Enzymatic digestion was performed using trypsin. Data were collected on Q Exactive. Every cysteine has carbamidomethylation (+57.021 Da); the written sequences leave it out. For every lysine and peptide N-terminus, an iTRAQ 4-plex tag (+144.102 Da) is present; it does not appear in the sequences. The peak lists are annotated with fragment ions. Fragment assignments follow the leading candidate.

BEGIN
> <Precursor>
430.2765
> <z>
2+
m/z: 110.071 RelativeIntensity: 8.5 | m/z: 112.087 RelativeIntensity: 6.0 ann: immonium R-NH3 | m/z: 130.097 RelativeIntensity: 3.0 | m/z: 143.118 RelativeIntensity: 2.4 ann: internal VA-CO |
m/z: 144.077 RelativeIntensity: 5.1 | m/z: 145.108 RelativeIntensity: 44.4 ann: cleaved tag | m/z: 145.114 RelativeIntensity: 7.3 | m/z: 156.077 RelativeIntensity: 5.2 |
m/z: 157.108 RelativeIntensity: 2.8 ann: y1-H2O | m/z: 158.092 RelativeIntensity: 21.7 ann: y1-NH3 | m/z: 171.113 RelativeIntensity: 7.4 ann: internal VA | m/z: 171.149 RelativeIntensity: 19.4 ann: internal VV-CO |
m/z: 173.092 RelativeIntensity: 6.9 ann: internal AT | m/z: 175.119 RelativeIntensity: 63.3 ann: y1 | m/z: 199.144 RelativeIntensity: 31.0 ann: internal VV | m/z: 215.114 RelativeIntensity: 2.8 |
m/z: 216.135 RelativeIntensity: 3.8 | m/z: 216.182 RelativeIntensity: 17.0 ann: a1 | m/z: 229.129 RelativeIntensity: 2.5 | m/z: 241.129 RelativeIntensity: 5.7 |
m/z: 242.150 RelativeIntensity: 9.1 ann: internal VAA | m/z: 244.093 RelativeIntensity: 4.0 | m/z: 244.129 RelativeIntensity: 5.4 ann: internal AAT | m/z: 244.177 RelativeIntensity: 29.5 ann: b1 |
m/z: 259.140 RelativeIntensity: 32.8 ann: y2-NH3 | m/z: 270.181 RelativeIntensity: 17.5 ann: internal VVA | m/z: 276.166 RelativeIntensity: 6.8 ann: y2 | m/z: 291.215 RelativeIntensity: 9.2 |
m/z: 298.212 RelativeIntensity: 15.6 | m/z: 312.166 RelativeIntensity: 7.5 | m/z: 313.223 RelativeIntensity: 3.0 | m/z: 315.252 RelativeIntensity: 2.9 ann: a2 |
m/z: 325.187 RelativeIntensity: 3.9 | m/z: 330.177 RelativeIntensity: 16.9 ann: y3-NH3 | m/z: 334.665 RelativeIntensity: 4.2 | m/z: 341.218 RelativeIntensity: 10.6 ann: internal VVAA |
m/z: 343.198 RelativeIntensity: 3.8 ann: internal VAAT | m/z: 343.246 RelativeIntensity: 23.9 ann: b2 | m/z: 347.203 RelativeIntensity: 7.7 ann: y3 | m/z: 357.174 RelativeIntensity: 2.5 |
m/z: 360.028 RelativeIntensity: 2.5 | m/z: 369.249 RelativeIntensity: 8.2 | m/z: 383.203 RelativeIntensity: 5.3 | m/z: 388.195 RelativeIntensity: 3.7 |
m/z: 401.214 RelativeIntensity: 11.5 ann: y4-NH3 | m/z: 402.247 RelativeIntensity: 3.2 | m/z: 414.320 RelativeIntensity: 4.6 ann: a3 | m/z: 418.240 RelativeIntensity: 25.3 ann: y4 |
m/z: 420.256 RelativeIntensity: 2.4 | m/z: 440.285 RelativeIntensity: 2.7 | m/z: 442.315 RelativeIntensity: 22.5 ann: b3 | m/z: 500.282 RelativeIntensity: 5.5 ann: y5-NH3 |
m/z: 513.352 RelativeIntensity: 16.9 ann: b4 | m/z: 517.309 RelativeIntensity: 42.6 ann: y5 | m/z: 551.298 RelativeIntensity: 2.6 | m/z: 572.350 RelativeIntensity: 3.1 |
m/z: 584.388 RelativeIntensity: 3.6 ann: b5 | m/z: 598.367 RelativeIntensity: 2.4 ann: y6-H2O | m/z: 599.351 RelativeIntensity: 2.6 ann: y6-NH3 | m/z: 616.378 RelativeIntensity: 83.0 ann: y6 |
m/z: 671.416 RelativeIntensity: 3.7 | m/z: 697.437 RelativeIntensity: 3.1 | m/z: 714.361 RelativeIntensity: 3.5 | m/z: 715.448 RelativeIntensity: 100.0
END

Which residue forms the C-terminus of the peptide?
That is arginine (R).

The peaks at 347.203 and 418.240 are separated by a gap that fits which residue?
Difference 71.037, in line with alanine (A) (residue mass 71.037).

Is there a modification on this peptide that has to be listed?
The answer is no.

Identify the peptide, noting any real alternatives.
VVVAATR
Probability correct: 99%